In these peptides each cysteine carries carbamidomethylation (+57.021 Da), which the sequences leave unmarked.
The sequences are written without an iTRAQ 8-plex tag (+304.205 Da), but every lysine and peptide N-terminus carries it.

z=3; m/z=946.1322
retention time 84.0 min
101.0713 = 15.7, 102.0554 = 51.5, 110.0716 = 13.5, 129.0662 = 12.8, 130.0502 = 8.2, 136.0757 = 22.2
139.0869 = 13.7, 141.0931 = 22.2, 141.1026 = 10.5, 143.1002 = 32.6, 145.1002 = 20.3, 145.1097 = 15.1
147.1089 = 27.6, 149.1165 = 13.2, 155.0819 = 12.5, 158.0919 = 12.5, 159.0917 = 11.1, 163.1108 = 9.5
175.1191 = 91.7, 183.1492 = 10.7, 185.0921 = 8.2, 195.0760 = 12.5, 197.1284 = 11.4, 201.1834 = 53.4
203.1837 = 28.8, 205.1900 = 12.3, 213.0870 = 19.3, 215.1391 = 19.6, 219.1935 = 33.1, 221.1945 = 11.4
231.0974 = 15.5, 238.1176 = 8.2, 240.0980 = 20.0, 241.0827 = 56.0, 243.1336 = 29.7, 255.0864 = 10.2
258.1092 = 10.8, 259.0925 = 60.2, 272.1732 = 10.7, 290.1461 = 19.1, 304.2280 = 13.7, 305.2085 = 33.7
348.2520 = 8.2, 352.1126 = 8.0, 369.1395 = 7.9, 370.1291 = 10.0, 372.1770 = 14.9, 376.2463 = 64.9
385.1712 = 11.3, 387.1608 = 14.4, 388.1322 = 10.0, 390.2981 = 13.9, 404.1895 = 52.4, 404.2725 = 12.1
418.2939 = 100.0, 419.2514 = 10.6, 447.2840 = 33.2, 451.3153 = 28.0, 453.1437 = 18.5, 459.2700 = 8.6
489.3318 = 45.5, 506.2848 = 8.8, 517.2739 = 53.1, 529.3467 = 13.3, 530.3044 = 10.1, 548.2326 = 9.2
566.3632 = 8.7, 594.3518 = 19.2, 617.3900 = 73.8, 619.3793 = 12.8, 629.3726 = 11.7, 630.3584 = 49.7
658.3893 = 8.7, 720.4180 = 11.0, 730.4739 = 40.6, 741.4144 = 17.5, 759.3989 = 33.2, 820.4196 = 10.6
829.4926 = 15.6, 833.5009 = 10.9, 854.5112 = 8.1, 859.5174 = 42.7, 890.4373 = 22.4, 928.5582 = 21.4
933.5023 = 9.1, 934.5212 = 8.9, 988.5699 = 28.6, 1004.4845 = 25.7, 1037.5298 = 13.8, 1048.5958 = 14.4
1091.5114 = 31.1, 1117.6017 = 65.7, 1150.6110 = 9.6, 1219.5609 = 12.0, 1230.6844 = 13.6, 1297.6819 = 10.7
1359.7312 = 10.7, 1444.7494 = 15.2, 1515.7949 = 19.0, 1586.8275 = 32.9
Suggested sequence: IAQLEEELEEEQSNMELLNDR
Confidence in the match: almost certain
Alternatives: none
Mods: only the fixed ones | Molecular formula: C111[13C]7H194N31[15N]O46S | Precursor mass error: -0.1 ppm | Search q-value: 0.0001 | Protein: Myosin-10 (MYH10, P35580) | Residues: 1738-1758 | Protein's organism: Homo sapiens
Peak assignments: 418.2939 b1 | 175.1191 y1 | 617.3900 b3 | 1117.6017 b7 | 517.2739 y4 | 404.1895 y3 | 102.0554 Imm-E | 630.3584 y5 | 489.3318 b2 | 859.5174 b5 | 730.4739 b4 | 759.3989 y6 | 1091.5114 y9 | 988.5699 b6 | 1004.4845 y8 | 890.4373 y7 | 290.1461 y2 | 101.0713 Imm-Q | 372.1770 int. LEE | 387.1608 y3-NH3 | 390.2981 a1 | 1230.6844 b8 | 158.0919 y1-NH3 | 1219.5609 y10 | 1359.7312 b9 | 388.1322 int. EEE

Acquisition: Material from Homo sapiens was analysed. Protein digestion was performed with trypsin. The mass spectrometer was Q Exactive.